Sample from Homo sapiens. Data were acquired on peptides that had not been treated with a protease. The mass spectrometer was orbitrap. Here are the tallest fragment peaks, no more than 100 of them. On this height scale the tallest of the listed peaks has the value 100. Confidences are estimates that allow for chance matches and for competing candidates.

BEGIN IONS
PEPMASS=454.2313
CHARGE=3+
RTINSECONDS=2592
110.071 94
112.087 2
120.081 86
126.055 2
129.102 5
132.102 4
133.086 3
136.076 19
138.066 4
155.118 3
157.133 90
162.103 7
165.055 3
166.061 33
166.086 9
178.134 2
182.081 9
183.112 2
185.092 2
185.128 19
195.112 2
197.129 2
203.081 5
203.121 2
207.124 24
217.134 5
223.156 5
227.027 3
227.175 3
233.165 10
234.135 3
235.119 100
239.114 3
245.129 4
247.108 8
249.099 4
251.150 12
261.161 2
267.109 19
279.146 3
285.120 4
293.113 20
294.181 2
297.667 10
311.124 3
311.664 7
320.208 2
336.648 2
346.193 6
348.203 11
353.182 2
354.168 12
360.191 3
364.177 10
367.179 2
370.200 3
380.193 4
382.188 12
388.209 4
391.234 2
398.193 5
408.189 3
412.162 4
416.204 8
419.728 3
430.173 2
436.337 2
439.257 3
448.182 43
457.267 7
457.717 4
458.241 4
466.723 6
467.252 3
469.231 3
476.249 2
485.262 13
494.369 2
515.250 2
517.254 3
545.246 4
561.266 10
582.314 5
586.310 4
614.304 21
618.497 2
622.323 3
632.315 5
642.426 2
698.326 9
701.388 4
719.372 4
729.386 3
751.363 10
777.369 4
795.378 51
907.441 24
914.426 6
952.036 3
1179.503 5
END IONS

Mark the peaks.
110.07 imm H | 120.08 imm F | 136.08 imm Y | 157.13 a2 | 182.08 y1 | 185.13 b2 | 207.12 int(PH-CO) | 217.13 int(FP-CO) | 223.16 int(HI-CO) | 233.17 int(LF-CO) | 235.12 int(PH) | 239.11 int(HE-CO) | 245.13 int(FP) | 249.10 int(HE-H2O) | 251.15 int(HI) | 261.16 int(LF) | 267.11 int(HE) | 293.11 y2-H2O | 311.12 y2 | 348.20 int(PHI) | 380.19 int(IHE) | 382.19 int(FPH) | 388.21 int(HIH) | 398.19 y6²⁺ | 430.17 y3-H2O | 448.18 y3 | 457.72 y7-H2O²⁺ | 466.72 y7²⁺ | 469.23 int(PHPH) | 485.26 int(HPHI) | 515.25 y8²⁺ | 517.25 int(HIHE) | 561.27 y4 | 582.31 int(PHPHI) | 614.30 int(PHIHE) | 698.33 y5 | 719.37 int(PHPHIH) | 777.37 y6-H2O | 795.38 y6 | 914.43 y7-H2O

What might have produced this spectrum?
ALFPHPHIHEY, near certain

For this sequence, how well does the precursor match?
The theoretical value, m/z 454.2314, yields a relative error of -0.2 ppm.